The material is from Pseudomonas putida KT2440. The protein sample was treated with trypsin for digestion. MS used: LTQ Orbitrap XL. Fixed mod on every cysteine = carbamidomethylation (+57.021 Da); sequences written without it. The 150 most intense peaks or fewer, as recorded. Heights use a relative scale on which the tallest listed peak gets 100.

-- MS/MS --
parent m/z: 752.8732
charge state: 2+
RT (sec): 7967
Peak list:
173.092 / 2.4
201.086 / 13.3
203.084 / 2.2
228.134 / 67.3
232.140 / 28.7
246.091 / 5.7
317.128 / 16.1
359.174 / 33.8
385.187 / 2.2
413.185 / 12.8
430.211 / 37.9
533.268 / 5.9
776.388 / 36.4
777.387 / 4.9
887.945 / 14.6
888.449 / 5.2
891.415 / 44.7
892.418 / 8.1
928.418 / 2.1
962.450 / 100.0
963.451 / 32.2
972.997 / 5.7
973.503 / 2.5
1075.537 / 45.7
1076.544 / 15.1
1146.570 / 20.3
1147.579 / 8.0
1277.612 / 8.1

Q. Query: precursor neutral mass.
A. 1503.732 Da, from (m/z − 1.00728) × 2.

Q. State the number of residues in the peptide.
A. The peptide is 15 residues long.

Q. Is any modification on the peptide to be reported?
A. The answer is no.

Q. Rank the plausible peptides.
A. LNMAIADGSVSVDGR 99%

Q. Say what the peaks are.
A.
232.140: y2
533.268: y5
776.388: y8
891.415: y9
962.450: y10
1075.537: y11
1146.570: y12
1277.612: y13
228.134: b2
359.174: b3
430.211: b4
413.185: b4-NH3
203.084: int(MA)
246.091: int(NM)
317.128: int(NMA)
777.387: y8 13C
892.418: y9 13C
963.451: y10 13C
1076.544: y11 13C
1147.579: y12 13C